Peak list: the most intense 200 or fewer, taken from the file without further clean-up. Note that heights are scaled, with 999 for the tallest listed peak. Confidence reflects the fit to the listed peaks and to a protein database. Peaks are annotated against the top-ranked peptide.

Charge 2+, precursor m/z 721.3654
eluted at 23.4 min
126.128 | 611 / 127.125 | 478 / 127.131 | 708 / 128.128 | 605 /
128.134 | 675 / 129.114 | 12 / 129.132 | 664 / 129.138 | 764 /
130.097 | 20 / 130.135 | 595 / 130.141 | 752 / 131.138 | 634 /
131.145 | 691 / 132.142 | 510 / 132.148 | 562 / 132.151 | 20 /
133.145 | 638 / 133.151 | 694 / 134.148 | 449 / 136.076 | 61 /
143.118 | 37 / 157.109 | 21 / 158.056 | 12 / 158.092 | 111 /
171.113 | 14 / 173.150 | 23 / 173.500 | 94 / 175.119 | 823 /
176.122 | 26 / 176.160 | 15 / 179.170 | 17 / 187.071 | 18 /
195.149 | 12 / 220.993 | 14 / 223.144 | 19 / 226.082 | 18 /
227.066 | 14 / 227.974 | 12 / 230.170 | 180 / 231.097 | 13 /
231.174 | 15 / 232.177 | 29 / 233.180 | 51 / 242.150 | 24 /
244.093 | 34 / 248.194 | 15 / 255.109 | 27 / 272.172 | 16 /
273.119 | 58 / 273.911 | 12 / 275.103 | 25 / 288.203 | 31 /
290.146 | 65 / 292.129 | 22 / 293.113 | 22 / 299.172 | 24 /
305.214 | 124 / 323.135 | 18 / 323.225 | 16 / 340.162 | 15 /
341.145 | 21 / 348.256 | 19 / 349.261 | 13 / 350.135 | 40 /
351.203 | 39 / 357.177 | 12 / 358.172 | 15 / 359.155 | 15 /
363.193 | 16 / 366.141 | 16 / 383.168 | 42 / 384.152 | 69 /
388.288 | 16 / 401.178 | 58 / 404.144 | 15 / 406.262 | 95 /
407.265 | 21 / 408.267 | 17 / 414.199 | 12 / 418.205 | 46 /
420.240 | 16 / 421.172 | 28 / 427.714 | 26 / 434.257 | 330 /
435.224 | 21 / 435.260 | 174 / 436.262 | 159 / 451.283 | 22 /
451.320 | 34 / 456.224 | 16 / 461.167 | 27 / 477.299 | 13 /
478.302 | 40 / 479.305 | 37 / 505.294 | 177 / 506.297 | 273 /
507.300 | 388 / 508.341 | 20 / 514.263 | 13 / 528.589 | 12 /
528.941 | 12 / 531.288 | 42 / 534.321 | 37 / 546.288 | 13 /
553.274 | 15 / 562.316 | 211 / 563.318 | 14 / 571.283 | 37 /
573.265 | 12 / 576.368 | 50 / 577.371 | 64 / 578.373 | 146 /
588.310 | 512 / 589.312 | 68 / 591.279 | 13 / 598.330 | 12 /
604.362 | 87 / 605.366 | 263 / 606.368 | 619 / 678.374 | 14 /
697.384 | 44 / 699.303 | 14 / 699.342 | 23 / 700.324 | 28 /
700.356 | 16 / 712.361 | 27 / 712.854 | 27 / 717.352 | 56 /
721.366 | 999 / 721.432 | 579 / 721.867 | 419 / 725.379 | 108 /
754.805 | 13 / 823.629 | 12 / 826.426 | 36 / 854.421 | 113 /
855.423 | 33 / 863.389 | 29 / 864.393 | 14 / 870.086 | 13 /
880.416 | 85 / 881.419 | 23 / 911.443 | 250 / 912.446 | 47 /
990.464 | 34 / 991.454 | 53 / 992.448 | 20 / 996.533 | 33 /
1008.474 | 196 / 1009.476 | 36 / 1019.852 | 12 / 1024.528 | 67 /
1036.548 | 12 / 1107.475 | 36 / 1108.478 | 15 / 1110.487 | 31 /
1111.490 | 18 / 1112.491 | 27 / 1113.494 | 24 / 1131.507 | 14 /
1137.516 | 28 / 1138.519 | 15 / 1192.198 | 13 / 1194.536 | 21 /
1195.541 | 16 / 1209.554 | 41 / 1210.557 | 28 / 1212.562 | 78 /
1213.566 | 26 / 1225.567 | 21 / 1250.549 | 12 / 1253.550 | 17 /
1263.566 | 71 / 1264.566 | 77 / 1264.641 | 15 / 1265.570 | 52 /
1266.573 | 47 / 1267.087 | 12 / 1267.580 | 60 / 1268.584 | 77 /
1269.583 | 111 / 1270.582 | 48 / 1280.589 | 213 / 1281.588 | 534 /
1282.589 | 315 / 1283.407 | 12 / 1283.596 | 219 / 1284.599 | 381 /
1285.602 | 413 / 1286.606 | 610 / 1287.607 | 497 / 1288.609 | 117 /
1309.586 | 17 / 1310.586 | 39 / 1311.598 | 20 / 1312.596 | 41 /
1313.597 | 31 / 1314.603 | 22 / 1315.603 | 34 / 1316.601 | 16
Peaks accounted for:
- y1, 175.119
- y2, 290.146
- y3, 418.205
- y4, 531.288
- y5, 588.310
- y6, 717.352
- y7, 880.416
- y8, 1008.474
- b1, 434.257
- b2, 562.316
- b3, 725.379
- b4, 854.421
- b5, 911.443
- b6, 1024.528
- y1-H2O, 157.109
- y1-NH3, 158.092
- y2-NH3, 273.119
- y3-NH3, 401.178
- y4-NH3, 514.263
- y5-NH3, 571.283
- y6-H2O, 699.342
- y6-NH3, 700.324
- y7-NH3, 863.389
- y8-H2O, 990.464
- y8-NH3, 991.454
- a1, 406.262
- a2, 534.321
- a3, 697.384
- a4, 826.426
- a6, 996.533
- parent-H2O(2+), 712.361
- parent-NH3(2+), 712.854
- parent(2+), 721.366
- int GLQ, 299.172
- int YEG, 350.135
- int LQD, 357.177
- int GLQD, 414.199
- int QYE, 421.172
- imm. R, 129.114
- imm. Y, 136.076
- whole tag, 305.214
- reporter ion, 126.128
- reporter ion, 127.125
- reporter ion, 127.131
- reporter ion, 128.128
- reporter ion, 128.134
- reporter ion, 129.132
- reporter ion, 129.138
- reporter ion, 130.135
- reporter ion, 130.141
- reporter ion, 131.138
- reporter ion, 131.145
- reporter ion, 132.142
- reporter ion, 132.148
- reporter ion, 132.151
- reporter ion, 133.145
- reporter ion, 133.151
- reporter ion, 134.148
- y1 13C, 176.122
- a1 13C, 407.265
- b1 13C, 435.260
- b2 13C, 563.318
- y5 13C, 589.312
- parent(2+) 13C, 721.867
- b4 13C, 855.423
- y7-NH3 13C, 864.393
- y7 13C, 881.419
- b5 13C, 912.446
- y8 13C, 1009.476
Putative peptide: (+304.21)-EQYEGLQDR - almost certain
Mods: a TMTpro tag on the N-terminus; Elemental formula: C55[13C]7H97N15[15N]2O22; Theoretical neutral mass: 1440.7170 Da; Bonds covered: 8 of 8; Protein match: Microtubule-actin cross-linking factor 1 (Macf1, D3ZHV2); Protein positions: 1641-1649; Species: Rattus norvegicus; Neutral mass: 1440.716 Da; Order taken from the database: none

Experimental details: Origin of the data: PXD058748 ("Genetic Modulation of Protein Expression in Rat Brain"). The material is from Rattus norvegicus. Brain proteomes of two parental rat strains and 29 HXB/BXH recombinant inbred strains were profiled by TMT-based proteomics to map genetic regulation of protein expression. Runs are fractions of pooled TMT-labelled samples, so individual strains are mixed within each run. Conditions of this sample: material: whole brain. Protein cleavage by trypsin. Setup: Orbitrap Fusion, HCD.